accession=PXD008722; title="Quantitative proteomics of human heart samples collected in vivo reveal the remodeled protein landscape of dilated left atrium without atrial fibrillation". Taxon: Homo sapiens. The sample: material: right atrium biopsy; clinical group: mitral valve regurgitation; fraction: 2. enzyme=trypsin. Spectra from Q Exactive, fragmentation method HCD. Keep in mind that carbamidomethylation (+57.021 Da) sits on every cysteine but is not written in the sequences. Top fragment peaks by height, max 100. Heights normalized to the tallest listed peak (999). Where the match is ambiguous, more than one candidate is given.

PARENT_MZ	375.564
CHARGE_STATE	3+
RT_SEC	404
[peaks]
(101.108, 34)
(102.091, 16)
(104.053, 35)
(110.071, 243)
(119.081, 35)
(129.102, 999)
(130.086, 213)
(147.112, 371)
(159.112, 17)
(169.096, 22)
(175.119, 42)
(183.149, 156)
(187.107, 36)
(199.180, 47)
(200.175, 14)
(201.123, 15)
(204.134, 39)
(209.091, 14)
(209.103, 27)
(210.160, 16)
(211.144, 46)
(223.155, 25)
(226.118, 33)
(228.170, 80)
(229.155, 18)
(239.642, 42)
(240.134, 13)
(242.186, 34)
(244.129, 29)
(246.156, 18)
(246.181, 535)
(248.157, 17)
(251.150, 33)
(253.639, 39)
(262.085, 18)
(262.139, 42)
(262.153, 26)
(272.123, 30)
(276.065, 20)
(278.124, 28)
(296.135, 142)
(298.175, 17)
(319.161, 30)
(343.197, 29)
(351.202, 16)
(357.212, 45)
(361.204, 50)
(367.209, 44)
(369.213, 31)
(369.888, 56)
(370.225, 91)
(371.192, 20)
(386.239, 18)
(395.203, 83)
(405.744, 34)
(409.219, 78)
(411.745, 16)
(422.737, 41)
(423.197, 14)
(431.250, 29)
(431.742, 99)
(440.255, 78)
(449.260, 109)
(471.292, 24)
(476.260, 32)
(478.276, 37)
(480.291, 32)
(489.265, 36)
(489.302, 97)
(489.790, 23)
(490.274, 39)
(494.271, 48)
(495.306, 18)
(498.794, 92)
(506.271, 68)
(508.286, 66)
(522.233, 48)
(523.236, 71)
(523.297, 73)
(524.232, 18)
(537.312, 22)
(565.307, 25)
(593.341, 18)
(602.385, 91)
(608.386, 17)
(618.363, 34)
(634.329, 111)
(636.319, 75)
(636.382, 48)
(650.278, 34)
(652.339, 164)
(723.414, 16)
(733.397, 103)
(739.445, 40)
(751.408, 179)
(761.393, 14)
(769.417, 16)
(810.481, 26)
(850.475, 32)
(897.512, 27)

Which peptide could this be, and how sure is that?
KVSAHIKDVK
Estimated confidence: high, 99%
Competing matches: -

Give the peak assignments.
147.112,y1
246.181,y2
361.204,y3
489.302,y4
602.385,y5
739.445,y6
370.225,y6²⁺
810.481,y7
405.744,y7²⁺
897.512,y8
449.260,y8²⁺
498.794,y9²⁺
228.170,b2
386.239,b4
523.297,b5
262.153,b5²⁺
636.382,b6
440.255,b8²⁺
489.790,b9²⁺
129.102,y1-H2O
130.086,y1-NH3
229.155,y2-NH3
343.197,y3-H2O
471.292,y4-H2O
210.160,b2-H2O
211.144,b2-NH3
298.175,b3-NH3
369.213,b4-NH3
506.271,b5-NH3
253.639,b5-NH3²⁺
431.250,b8-H2O²⁺
431.742,b8-NH3²⁺
101.108,a1
200.175,a2
495.306,a5
608.386,a6
369.888,precursor-NH3³⁺
159.112,int VS-CO
169.096,int VS-H2O
187.107,int VS
209.103,int AH
223.155,int HI-CO
242.186,int IK
244.129,int KD
251.150,int HI
278.124,int SAH-H2O
296.135,int SAH
357.212,int IKD
395.203,int VSAH
409.219,int SAHI
494.271,int HIKD
110.071,immonium H

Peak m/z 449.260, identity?
m/z 449.260 is y8²⁺: the last 8 residues (SAHIKDVK), charge 2+.